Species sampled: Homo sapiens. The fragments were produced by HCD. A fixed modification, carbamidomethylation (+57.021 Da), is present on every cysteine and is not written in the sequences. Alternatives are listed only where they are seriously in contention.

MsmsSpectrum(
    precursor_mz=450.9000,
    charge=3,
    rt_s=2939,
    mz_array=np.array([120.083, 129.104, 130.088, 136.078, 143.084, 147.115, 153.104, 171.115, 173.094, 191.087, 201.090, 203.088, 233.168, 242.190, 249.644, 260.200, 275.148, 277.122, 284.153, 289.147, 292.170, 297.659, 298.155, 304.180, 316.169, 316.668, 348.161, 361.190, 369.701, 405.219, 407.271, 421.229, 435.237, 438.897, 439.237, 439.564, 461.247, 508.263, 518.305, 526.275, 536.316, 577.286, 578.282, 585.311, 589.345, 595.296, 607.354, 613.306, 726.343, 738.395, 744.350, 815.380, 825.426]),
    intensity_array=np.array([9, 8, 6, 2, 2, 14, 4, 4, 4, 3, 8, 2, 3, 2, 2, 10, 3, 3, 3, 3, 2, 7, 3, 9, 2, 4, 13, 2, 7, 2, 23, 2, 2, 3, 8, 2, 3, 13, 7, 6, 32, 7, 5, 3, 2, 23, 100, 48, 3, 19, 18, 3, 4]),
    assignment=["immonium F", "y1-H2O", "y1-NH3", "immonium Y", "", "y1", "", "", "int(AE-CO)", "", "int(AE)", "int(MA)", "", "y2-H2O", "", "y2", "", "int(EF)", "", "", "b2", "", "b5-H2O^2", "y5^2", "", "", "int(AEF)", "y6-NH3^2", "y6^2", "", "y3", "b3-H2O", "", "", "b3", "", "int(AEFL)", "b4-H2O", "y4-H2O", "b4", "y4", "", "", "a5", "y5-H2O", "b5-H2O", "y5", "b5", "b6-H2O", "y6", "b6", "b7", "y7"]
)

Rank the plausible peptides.
  KYFSSMAEFLK (99%)

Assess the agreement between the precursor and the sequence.
By calculation the m/z is 450.8969, which means an error of +6.8 ppm.

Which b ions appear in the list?
b2, b3, b4, b5, b6 and b7.

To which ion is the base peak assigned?
Ion: y5. m/z: 607.354. Corresponds to the last 5 residues (AEFLK), charge 1+.